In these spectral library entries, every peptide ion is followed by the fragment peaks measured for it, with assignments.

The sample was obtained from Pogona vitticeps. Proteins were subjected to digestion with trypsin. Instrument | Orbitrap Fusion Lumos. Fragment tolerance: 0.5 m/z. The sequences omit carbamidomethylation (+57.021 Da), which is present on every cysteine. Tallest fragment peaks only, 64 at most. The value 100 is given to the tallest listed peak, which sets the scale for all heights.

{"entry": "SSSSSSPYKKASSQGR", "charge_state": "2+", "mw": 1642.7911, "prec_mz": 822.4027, "peakList": [[534.43, 19, "y5"], [561.44, 32, "y10 2+"], [601.29, 15], [603.49, 23], [605.35, 43, "y6"], [607.16, 21], [613.34, 18], [619.41, 18], [622.45, 19], [627.34, 14], [633.73, 18], [636.39, 20], [643.35, 22], [645.44, 14], [648.43, 31, "y12 2+"], [651.56, 23], [652.76, 23], [655.15, 17], [657.13, 21], [659.29, 24], [661.89, 15], [664.11, 20], [666.31, 26], [668.66, 30], [673.49, 27], [681.15, 14], [682.30, 29], [689.18, 19], [691.01, 20], [692.03, 37, "y13 2+"], [694.29, 25], [700.46, 19], [703.05, 26], [708.55, 27], [713.29, 19], [715.31, 24], [717.35, 25], [721.83, 27], [725.18, 16], [729.34, 15], [732.39, 21], [733.46, 52, "y7"], [735.56, 32, "y14 2+ or b15 2+"], [744.87, 19], [747.10, 22], [749.97, 26], [753.51, 20], [756.62, 14], [764.13, 22], [773.60, 33], [783.66, 22], [786.73, 18], [804.56, 45], [813.72, 100, "precursor-H2O 2+"], [861.57, 18, "y8"], [890.57, 15], [1010.24, 14], [1024.60, 15, "y9"], [1039.59, 20, "b10"], [1058.16, 14], [1110.54, 14, "b11"], [1121.64, 76, "y10"], [1208.74, 18, "y11"], [1295.71, 17, "y12"]]}
Probability correct: 99%

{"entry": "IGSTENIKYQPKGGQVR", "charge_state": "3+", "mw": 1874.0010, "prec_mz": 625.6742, "peakList": [[171.20, 8, "b2"], [371.37, 12, "y7 2+"], [478.17, 11], [516.56, 23, "y5 or y9 2+"], [528.41, 6], [535.77, 15], [540.25, 20, "y14 3+"], [551.42, 8], [555.76, 6], [557.28, 7], [562.99, 17], [567.52, 7], [569.06, 21, "y15 3+"], [569.71, 21], [573.45, 10], [576.33, 13], [581.03, 31, "y10 2+"], [582.19, 10], [587.96, 23], [588.59, 47], [595.98, 7], [597.40, 11], [602.19, 16, "b6"], [604.41, 14], [606.60, 9], [608.23, 11], [609.26, 6], [611.39, 12], [614.41, 14], [619.73, 27, "precursor-H2O 3+"], [620.51, 34], [637.06, 22], [644.51, 9, "y6"], [647.53, 6], [670.33, 7], [682.12, 8], [685.95, 7], [687.16, 11], [694.61, 35, "y12 2+"], [699.55, 8], [705.58, 12], [715.51, 10, "b7"], [723.63, 7], [729.52, 8], [741.50, 39, "y7"], [749.62, 10], [756.98, 7], [759.19, 30, "y13 2+"], [768.26, 7], [781.59, 13], [800.65, 8], [809.70, 27, "y14 2+"], [814.77, 7], [826.76, 7], [829.80, 8], [838.06, 12], [853.24, 40, "y15 2+"], [863.65, 8], [872.80, 20], [881.71, 100, "y16 2+"], [972.47, 8], [1032.55, 17, "y9"], [1069.50, 9], [1160.69, 9, "y10"]]}
Probability correct: 99%

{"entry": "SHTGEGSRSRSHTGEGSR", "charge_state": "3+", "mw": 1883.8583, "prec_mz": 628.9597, "peakList": [[175.35, 2], [197.29, 1], [208.29, 1], [225.34, 9, "b2"], [319.47, 4, "y3"], [326.42, 2, "b3"], [458.71, 2], [494.35, 1], [505.45, 1], [512.33, 2, "b5"], [520.81, 1], [528.48, 4], [537.47, 2], [548.73, 2], [554.61, 3], [558.32, 1], [572.31, 1], [580.62, 1], [585.79, 1], [588.53, 3, "y6-H2O"], [594.36, 4], [600.09, 5], [603.05, 3], [609.13, 10], [615.11, 12], [617.88, 33], [623.80, 100], [640.49, 1], [678.91, 3], [687.57, 7, "y13 2+"], [743.44, 4], [750.28, 1], [753.08, 2], [759.50, 2], [762.74, 1], [771.81, 11, "y15-H2O 2+"], [775.06, 1], [780.61, 5, "y15 2+"], [784.10, 13, "b15 2+"], [791.85, 1], [800.75, 3], [805.06, 1], [810.09, 3], [813.63, 8, "y8-NH3"], [822.60, 29], [830.68, 14, "y8"], [831.53, 5, "y8 isotope"], [842.07, 2], [847.11, 4, "b17-H2O 2+"], [856.10, 7, "b17 2+"], [864.96, 8]]}
Probability correct: 99%